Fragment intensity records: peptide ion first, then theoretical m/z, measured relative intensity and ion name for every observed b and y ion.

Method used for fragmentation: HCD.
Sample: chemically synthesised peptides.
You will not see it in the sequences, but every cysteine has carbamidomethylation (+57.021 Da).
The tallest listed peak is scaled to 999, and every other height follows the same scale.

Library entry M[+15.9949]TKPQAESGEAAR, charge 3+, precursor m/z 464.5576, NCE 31
159.100|10 (y3 2+)
175.119|130 (y1)
223.622|20 (y4 2+)
246.156|70 (y2)
249.090|50 (b2)
252.132|30 (y5 2+)
295.648|60 (y6 2+)
317.193|340 (y3)
337.171|70 (b6 2+)
377.185|20 (b3)
401.692|20 (b7 2+)
445.208|20 (b8 2+)
446.236|180 (y4)
503.257|539 (y5)
508.244|200 (y10 2+)
572.291|190 (y11 2+)
590.289|999 (y6)
602.297|60 (b5)
622.815|40 (y12 2+)
673.334|100 (b6)
719.332|250 (y7)
790.369|160 (y8)
802.376|30 (b7)
918.428|30 (y9)
1015.480|80 (y10)

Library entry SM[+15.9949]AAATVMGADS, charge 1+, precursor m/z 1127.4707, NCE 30
235.075|318 (b2)
306.112|696 (b3)
377.149|999 (b4)
448.186|620 (b5)
480.176|394 (y5)
549.234|469 (b6)
579.244|242 (y6)
648.302|303 (b7)
680.292|182 (y7)
779.343|166 (b8)

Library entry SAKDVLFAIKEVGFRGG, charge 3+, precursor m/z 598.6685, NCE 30
133.061|30 (y2)
159.076|130 (b2)
287.171|40 (b3)
289.162|40 (y3)
296.664|10 (y6 2+)
381.213|60 (b7 2+)
402.198|180 (b4)
416.732|110 (b8 2+)
425.233|430 (y8 2+)
436.230|60 (y4)
473.274|20 (b9 2+)
481.775|110 (y9 2+)
493.252|549 (y5)
501.267|140 (b5)
517.293|110 (y10 2+)
590.827|210 (y11 2+)
592.320|619 (y6)
601.843|200 (b11 2+)
614.351|210 (b6)
647.369|230 (y12 2+)
651.377|50 (b12 2+)
696.904|210 (y13 2+)
721.363|999 (y7)
754.417|829 (y14 2+)
761.419|140 (b7)
818.464|410 (y15 2+)
832.456|350 (b8)
849.458|579 (y8)
945.540|170 (b9)
962.542|120 (y9)
1033.579|100 (y10)
1180.647|60 (y11)

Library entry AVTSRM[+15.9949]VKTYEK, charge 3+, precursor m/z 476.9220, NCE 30
147.113|110 (y1)
171.113|140 (b2)
272.160|20 (b3)
276.155|30 (y2)
439.219|20 (y3)
540.266|60 (y4)
579.303|60 (y9 2+)
629.827|999 (y10 2+)
641.827|50 (b11 2+)
679.361|120 (y11 2+)
761.397|20 (b7)

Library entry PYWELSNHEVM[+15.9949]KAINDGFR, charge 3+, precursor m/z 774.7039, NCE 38
175.119|240 (y1)
261.123|599 (b2)
379.209|999 (y3)
447.203|140 (b3)
460.751|10 (y8 2+)
494.236|40 (y4)
514.235|40 (b8 2+)
576.245|160 (b4)
578.757|40 (b9 2+)
608.279|220 (y5)
689.329|20 (b5)
716.854|70 (y12 2+)
721.363|280 (y6)
773.875|10 (y13 2+)
776.361|40 (b6)
792.400|450 (y7)
817.391|70 (y14 2+)
873.933|70 (y15 2+)
920.495|240 (y8)
938.455|50 (y16 2+)
1031.494|50 (y17 2+)
1067.530|120 (y9)
1166.599|60 (y10)
1255.574|20 (b10)
1295.641|40 (y11)

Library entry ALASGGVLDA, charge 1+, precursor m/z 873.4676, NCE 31
185.128|380 (b2)
205.082|90 (y2)
256.166|260 (b3)
318.166|330 (y3)
343.198|150 (b4)
400.219|90 (b5)
531.277|80 (y6)
556.309|999 (b7)
618.309|110 (y7)
669.393|220 (b8)
689.346|70 (y8)
784.420|130 (b9)